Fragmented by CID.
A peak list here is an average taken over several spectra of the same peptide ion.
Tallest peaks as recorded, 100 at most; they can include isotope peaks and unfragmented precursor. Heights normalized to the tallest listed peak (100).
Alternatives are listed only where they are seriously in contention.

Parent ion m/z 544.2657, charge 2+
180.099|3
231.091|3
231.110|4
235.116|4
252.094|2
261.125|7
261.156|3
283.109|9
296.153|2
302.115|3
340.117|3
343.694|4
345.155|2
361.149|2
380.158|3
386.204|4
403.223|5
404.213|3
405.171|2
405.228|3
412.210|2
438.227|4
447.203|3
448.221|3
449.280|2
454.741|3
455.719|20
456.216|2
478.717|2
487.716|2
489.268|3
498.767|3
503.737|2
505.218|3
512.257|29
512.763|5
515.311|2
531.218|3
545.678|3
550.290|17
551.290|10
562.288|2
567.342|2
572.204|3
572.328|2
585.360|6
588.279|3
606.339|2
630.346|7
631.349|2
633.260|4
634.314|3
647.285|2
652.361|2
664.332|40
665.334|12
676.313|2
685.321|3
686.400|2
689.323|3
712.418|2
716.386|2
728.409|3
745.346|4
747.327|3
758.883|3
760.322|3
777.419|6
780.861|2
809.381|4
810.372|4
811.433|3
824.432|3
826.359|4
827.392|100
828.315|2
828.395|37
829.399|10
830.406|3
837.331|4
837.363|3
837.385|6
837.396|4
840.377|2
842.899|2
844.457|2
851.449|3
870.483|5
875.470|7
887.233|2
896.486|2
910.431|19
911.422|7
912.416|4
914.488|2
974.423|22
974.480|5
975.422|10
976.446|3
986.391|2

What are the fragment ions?
y3 (403.223) | y4 (550.290) | y5 (664.332) | y6 (827.392) | y7 (974.423) | y7^2 (487.716) | b2 (261.125) | y3-NH3 (386.204) | y6-H2O (809.381) | y6-NH3 (810.372) | y7-CH4SO (910.431) | y7-CH4SO^2 (455.719) | y7-H2O^2 (478.717) | precursor-CH4SO^2 (512.257) | internal-FL (261.156) | internal-M(ox)YNF (572.204) | y7-CH4SO^2 isotope (456.216) | precursor-CH4SO^2 isotope (512.763) | y4 isotope (551.290) | y5 isotope (665.334) | y6 isotope (828.395) | y6 2nd isotope (829.399) | y6 3rd isotope (830.406) | y7-CH4SO isotope (911.422) | y7-CH4SO 2nd isotope (912.416) | y7 isotope (975.422)

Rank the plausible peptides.
1. IM(ox)YNFLDR: 99%

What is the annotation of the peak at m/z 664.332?
It is y5 at m/z 664.332: the last 5 residues (NFLDR), charge 1+.